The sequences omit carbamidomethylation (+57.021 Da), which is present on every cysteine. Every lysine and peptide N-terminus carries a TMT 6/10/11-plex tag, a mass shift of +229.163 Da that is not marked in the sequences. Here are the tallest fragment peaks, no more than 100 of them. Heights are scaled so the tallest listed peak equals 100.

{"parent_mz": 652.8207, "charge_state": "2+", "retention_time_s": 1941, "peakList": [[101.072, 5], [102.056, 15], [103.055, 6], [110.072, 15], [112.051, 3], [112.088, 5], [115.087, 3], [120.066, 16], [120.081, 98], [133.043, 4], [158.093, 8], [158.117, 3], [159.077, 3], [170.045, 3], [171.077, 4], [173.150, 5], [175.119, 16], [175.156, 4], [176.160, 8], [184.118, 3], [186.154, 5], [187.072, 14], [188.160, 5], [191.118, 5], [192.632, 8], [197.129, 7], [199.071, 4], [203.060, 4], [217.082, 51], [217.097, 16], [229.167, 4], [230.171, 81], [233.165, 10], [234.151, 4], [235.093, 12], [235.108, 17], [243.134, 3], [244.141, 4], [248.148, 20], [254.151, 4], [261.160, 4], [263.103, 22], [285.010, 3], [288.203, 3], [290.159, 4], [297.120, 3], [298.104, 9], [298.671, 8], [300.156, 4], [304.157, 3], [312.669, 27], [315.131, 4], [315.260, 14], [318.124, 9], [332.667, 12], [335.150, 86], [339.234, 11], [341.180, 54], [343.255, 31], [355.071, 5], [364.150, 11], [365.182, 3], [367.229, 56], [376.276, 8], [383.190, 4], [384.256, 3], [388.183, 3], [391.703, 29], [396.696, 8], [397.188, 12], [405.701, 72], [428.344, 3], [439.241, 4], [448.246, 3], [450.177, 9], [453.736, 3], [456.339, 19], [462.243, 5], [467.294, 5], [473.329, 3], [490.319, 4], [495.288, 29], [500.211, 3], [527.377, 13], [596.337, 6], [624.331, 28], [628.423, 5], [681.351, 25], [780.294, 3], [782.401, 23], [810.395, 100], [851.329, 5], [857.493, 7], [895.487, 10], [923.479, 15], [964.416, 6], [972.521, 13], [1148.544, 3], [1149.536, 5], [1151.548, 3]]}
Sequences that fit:
1. HQEGEIFDT - secure, 99%
Monoisotopic mass: 1303.6247 Da; Error: +1.6 ppm; Explained intensity: 62%; Backbone bonds with an ion: 8 of 8; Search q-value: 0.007; Organism: Mus musculus; Measured neutral mass: 1303.627 Da; Cleavage: one end was not made by the enzyme
Fragment matches:
101.072 Imm-Q
102.056 y1-18
110.072 Imm-H
120.066 y1
120.081 Imm-F
159.077 internal-EG-28
187.072 internal-EG
217.082 y2-18
230.171 cleaved tag
233.165 internal-IF-28
235.093 y2
235.108 internal-FD-28
243.134 internal-EI
261.160 internal-IF
263.103 internal-FD
297.120 internal-QEG-18
300.156 internal-GEI
315.131 internal-QEG
332.667 b4-17(2+)
339.234 a1
341.180 b4(2+)
364.150 y3-18
367.229 b1
396.696 b5-18(2+)
397.188 b5-17(2+)
405.701 b5(2+)
462.243 b6(2+)
467.294 a2
495.288 b2
596.337 a3
624.331 b3
681.351 b4
782.401 a5
810.395 b5
895.487 a6
923.479 b6

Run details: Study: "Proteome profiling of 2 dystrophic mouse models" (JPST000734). This sample is of Mus musculus origin. Conditions of this sample: strain: C57BL/6 background; material: tibialis anterior muscle; health: mixed: healthy and Duchenne muscular dystrophy models; multiplexed genotypes: wild type, mdx, mdx52 (3 mice each); fraction: IEF fraction 24. Enzymatic digestion was performed using trypsin. Acquisition: HCD on Q Exactive.